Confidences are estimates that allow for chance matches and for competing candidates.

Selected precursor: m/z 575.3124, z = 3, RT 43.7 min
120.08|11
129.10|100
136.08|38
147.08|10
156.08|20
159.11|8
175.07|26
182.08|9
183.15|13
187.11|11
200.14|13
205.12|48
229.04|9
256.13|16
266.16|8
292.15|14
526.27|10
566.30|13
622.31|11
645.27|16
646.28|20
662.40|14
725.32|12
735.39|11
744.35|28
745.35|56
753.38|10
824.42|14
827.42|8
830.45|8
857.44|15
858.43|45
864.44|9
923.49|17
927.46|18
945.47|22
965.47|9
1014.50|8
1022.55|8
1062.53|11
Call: KHSVPLPTELSSEAKT
Confidence in the match: 90%
Monoisotopic mass: 1722.9152 Da | Mass error: +0.1 ppm | Cleavages seen: 5 of 15 | Neutral mass: 1722.915 Da | Residues whose order the peaks leave open: K1-L6, S11-T16
Peaks accounted for: b(5)-H2O^2+ 266.16, y(6) 622.31, b(6) 662.40, y(7) 735.39, y(8) 864.44, y(9) 965.47, y(10) 1062.53

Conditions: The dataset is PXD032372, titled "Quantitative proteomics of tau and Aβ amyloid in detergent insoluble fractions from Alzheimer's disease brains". Organism(s): Homo sapiens. Sample conditions: material: frontal cortex; clinical group: Alzheimer's disease. The protease used was Lys-N. The fragmentation method was HCD, and the measurements were made on Orbitrap Eclipse.